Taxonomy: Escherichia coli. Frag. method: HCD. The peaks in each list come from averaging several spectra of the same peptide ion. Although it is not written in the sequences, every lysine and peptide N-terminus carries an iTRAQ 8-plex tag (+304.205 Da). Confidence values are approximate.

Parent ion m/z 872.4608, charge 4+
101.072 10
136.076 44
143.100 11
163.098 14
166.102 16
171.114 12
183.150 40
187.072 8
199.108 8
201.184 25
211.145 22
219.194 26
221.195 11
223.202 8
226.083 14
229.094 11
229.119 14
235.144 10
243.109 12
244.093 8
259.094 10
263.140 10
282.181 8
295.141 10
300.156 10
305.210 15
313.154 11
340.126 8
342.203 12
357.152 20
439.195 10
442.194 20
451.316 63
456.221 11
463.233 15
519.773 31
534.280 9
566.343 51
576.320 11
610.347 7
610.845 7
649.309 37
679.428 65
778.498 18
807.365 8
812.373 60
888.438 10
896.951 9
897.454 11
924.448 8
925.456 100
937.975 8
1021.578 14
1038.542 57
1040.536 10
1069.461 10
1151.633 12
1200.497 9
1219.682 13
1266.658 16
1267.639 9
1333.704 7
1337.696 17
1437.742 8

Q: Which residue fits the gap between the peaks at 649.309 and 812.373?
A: For a gap of 163.064, the match is tyrosine (Y), with residue mass 163.063.

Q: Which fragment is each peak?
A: 451.32 -> y1+, 566.34 -> y2+, 679.43 -> y3+, 778.50 -> y4+, 1021.58 -> y6+, 1219.68 -> y8+, 610.35 -> y8++, 1333.70 -> y9+, 534.28 -> b2+, 649.31 -> b3+, 812.37 -> b4+, 925.46 -> b5+, 1038.54 -> b6+, 1151.63 -> b7+, 1266.66 -> b8+, 1337.70 -> b9+, 897.45 -> a5+, 171.11 -> internal-AV, 187.07 -> internal-DA, 199.11 -> internal-PT, 226.08 -> internal-NE-H2O, 229.09 -> internal-NN, 229.12 -> internal-LD, 235.14 -> internal-VY-CO, 243.11 -> internal-NQ, 244.09 -> internal-NE, 263.14 -> internal-VY, 295.14 -> internal-NPT-H2O, 300.16 -> internal-LDA, 313.15 -> internal-NPT, 342.20 -> internal-ILD, 357.15 -> internal-NNQ, 442.19 -> internal-PTNE, 456.22 -> internal-VNNQ, 101.07 -> imm(Q), 136.08 -> imm(Y), 305.21 -> whole tag, 610.85 -> y8++ isotope

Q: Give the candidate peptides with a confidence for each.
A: NDDYLILDAVNNQVYVNPTNEVIDK (99%)

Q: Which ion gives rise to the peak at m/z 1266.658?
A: The identity of the m/z 1266.658 peak is b8+: the first 8 residues (NDDYLILD), charge 1+.

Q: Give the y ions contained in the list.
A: y1, y2, y3, y4, y6, y8 and y9.

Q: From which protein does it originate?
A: Phosphoenolpyruvate-protein phosphotransferase (ptsI, P08839), residues 214 to 238.